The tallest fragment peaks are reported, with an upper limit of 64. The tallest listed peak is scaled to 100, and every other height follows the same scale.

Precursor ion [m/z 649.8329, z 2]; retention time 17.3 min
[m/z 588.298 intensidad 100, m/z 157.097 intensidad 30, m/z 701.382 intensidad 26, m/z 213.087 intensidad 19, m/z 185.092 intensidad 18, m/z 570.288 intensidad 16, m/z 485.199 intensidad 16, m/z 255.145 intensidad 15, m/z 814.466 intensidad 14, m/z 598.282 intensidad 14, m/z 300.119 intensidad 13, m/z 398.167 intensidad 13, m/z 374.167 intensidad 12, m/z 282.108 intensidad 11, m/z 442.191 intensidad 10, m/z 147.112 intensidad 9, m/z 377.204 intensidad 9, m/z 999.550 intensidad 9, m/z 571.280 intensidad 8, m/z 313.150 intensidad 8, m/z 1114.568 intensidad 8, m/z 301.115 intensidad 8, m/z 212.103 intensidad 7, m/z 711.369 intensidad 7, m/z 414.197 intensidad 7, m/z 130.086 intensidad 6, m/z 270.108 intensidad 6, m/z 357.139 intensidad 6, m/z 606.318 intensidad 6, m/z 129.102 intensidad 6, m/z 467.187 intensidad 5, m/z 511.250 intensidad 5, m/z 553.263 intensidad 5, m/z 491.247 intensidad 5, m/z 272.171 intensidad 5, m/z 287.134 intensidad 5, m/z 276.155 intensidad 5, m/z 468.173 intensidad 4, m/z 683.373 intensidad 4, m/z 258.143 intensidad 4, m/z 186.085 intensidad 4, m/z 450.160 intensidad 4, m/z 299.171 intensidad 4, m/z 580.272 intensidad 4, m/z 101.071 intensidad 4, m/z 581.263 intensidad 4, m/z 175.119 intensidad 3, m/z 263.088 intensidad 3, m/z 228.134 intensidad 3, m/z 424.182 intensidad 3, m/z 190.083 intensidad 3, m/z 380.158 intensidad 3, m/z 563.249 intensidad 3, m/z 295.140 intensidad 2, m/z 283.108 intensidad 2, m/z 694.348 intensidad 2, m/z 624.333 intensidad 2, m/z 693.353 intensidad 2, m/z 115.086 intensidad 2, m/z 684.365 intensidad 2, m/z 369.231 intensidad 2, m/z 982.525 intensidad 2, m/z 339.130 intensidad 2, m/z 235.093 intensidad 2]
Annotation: y(1) 147.11, y(2) 276.16, y(3) 377.20, y(4) 491.25, y(5) 588.30, y(6) 701.38, y(7) 814.47, y(9) 999.55, y(10) 1114.57, y(11)^2 606.32, b(2) 185.09, b(3) 300.12, b(4) 357.14, b(5) 485.20, b(6) 598.28, b(7) 711.37, y(1)-H2O 129.10, y(1)-NH3 130.09, y(2)-H2O 258.14, y(5)-H2O 570.29, y(6)-H2O 683.37, y(9)-NH3 982.53, b(3)-H2O 282.11, b(4)-H2O 339.13, b(5)-H2O 467.19, b(5)-NH3 468.17, b(6)-H2O 580.27, b(7)-H2O 693.35, a(2) 157.10, internal GQ 186.09, internal PN 212.10, internal PD 213.09, internal PDG 270.11, internal PNT-H2O 295.14, internal GQI 299.17, internal DGQ 301.12, internal PNT 313.15, internal PDGQ 398.17, internal DGQI 414.20, internal PNTE 442.19, internal PDGQI 511.25, internal PDGQII 624.33, Q immonium 101.07
Best hit: SPDGQIIPNTEK
Confidence: secure
Modified residues: none | Calculated mass: 1297.6514 Da | Precursor mass error: -0.1 ppm | Bond coverage: 11 of 11 | From protein: Hemolectin (Hml, Q9U5D0) | Location: 2854-2865 | Taxon: Drosophila melanogaster

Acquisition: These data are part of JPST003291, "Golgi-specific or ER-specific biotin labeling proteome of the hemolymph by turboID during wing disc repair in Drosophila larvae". Organism of origin: Drosophila melanogaster. The study asks which fat body-derived humoral proteins, secreted through the Golgi, support wing imaginal disc repair in Drosophila larvae. Golgi-targeted (Mgat2-V5-TurboID), ER-targeted (BirA*G3-ER) or cytosolic (V5-TurboID) biotin ligases were expressed in the fat body. Biotinylated hemolymph proteins were profiled at 0 h and 6 h after genetic wing disc ablation, or without ablation, in three biological replicates. Sample details: material: larval hemolymph; genotype: fat body Mgat2-V5-TurboID (Golgi-targeted); treatment: wing disc ablation. The peptides come from proteins digested with trypsin. Instrument = Q Exactive; fragmentation = HCD.